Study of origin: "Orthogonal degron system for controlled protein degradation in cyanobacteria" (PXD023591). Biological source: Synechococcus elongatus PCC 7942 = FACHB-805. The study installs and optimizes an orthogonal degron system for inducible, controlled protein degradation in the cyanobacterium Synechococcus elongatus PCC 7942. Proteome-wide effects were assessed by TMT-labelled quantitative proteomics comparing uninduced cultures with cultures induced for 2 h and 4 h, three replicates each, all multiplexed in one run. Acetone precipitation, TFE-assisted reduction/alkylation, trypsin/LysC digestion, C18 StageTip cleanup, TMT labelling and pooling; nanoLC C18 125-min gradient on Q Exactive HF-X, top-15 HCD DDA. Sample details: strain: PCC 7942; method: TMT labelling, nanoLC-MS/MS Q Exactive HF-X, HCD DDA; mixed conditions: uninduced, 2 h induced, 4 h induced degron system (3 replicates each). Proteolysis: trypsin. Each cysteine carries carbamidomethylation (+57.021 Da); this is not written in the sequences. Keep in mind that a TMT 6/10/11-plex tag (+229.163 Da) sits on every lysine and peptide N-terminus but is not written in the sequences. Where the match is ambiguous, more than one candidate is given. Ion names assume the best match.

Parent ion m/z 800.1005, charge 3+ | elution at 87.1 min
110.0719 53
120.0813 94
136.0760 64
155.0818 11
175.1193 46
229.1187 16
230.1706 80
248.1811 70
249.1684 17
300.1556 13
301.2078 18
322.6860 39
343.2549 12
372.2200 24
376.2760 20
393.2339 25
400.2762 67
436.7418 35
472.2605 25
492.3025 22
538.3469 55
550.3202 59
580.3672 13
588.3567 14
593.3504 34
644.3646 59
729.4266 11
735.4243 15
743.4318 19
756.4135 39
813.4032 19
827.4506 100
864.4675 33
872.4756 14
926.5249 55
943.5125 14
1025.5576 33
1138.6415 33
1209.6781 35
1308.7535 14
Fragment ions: y1 = 175.1193, y4 = 538.3469, y6 = 813.4032, y8 = 1025.5576, y9 = 1138.6415, y10 = 1209.6781, y11 = 1308.7535, b1 = 301.2078, b2 = 400.2762, b4 = 644.3646, b5 = 743.4318, b6 = 872.4756, b7 = 943.5125, b4-CH4SO = 580.3672, int(VEA) = 300.1556, immonium H = 110.0719, cleaved tag = 230.1706
Proposed sequence: AVPM[Oxidation]VEAM[Oxidation]VALVLCDHLLR
Confidence in the match: confident
Mods: oxidation on M4 and oxidation on M8 | Formula: C102[13C]4H181N26[15N]O29S3 | Theoretical neutral mass: 2397.2785 Da | Explained intensity: 41% | Bond coverage: 13 of 18 | Observed mass: 2397.280 Da | Residues the ladder does not order: P3-M4, V12-L13, C14-D15, H16-L18